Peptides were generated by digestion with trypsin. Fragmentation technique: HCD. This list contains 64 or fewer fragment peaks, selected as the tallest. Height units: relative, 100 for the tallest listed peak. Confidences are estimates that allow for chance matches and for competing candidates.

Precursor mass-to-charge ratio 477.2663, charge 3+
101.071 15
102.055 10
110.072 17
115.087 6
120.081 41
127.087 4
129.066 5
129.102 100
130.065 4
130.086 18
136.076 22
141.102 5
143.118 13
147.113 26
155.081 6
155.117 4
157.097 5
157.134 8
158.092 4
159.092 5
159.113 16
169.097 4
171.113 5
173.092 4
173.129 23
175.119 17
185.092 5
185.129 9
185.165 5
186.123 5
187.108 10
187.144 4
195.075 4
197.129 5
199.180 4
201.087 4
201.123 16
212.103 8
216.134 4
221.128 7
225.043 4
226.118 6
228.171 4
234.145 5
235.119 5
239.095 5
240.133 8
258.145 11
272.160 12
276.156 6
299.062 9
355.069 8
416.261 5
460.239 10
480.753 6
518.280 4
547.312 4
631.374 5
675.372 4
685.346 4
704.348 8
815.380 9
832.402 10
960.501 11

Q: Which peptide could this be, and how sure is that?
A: VSIAVKQADEIEK (prob. 99%)

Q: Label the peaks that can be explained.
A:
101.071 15 immonium Q
102.055 10 immonium E
110.072 17 unassigned
115.087 6 unassigned
120.081 41 unassigned
127.087 4 unassigned
129.066 5 unassigned
129.102 100 y1-H2O
130.065 4 unassigned
130.086 18 y1-NH3
136.076 22 unassigned
141.102 5 unassigned
143.118 13 unassigned
147.113 26 y1
155.081 6 unassigned
155.117 4 unassigned
157.097 5 unassigned
157.134 8 unassigned
158.092 4 unassigned
159.092 5 unassigned
159.113 16 a2
169.097 4 b2-H2O
171.113 5 unassigned
173.092 4 unassigned
173.129 23 unassigned
175.119 17 unassigned
185.092 5 unassigned
185.129 9 unassigned
185.165 5 unassigned
186.123 5 unassigned
187.108 10 b2
187.144 4 unassigned
195.075 4 unassigned
197.129 5 unassigned
199.180 4 unassigned
201.087 4 unassigned
201.123 16 unassigned
212.103 8 unassigned
216.134 4 unassigned
221.128 7 unassigned
225.043 4 unassigned
226.118 6 unassigned
228.171 4 unassigned
234.145 5 unassigned
235.119 5 unassigned
239.095 5 unassigned
240.133 8 unassigned
258.145 11 y2-H2O
272.160 12 int(SIA)
276.156 6 y2
299.062 9 unassigned
355.069 8 unassigned
416.261 5 unassigned
460.239 10 unassigned
480.753 6 y8 2+
518.280 4 y4
547.312 4 unassigned
631.374 5 unassigned
675.372 4 unassigned
685.346 4 unassigned
704.348 8 y6
815.380 9 y7-NH3
832.402 10 y7
960.501 11 y8

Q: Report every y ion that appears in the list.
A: y1, y2, y4, y6, y7 and y8.

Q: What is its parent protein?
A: Actin-related protein 2/3 complex subunit 4 (ARPC4, P59998), residues 72 to 84.

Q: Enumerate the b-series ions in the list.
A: b2.

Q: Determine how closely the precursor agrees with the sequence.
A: Error in ppm: -3.7 (calculated m/z 477.2681).